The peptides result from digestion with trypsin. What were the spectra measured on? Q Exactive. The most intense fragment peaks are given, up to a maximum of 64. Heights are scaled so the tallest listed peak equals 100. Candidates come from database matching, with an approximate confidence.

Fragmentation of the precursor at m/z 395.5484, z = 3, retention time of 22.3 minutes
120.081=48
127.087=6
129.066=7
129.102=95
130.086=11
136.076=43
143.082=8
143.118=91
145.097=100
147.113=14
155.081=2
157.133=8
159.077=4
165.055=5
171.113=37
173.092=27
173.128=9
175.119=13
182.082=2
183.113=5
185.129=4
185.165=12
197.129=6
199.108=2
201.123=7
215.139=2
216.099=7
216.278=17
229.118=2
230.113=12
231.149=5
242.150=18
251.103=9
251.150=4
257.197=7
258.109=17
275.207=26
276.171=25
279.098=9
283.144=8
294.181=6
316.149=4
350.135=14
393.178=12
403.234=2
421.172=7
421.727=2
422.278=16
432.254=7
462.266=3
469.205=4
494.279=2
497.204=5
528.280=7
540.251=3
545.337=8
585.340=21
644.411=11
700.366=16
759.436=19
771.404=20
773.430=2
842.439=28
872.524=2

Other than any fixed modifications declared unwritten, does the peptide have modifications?
No, there is none to report.

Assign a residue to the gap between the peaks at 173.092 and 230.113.
Observed difference: 57.021. Matching residue: glycine (G). Residue mass: 57.021.

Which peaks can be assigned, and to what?
m/z 147.113: y1 +K
m/z 275.207: y2 +K
m/z 422.278: y3 +F
m/z 585.340: y4 +Y
m/z 700.366: y5 +D
m/z 771.404: y6 +A
m/z 842.439: y7 +A
m/z 421.727: y7++
m/z 173.092: b2 +TA
m/z 230.113: b3 +G
m/z 129.102: y1-H2O
m/z 130.086: y1-NH3
m/z 257.197: y2-H2O
m/z 155.081: b2-H2O
m/z 145.097: a2
m/z 129.066: internal-AG
m/z 143.082: internal-AA
m/z 143.118: internal-GL-CO
m/z 157.133: internal-LA-CO
m/z 171.113: internal-GL
m/z 185.129: internal-LA
m/z 242.150: internal-AGL
m/z 251.103: internal-DY-CO
m/z 258.109: internal-AAD
m/z 276.171: internal-FK
m/z 279.098: internal-DY
m/z 350.135: internal-ADY
m/z 421.172: internal-AADY
m/z 497.204: internal-ADYF
m/z 120.081: immonium F
m/z 136.076: immonium Y

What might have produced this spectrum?
TAGLAADYFKK (confidence 99%)

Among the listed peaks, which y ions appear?
y1, y2, y3, y4, y5, y6 and y7.

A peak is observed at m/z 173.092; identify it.
Assignment for m/z 173.092: b2, i.e. the first 2 residues (TA), charge 1+.

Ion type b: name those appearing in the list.
b2 and b3.

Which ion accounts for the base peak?
The peak at m/z 145.097 is assigned to a2, which represents the first 2 residues (TA), charge 1+, minus CO.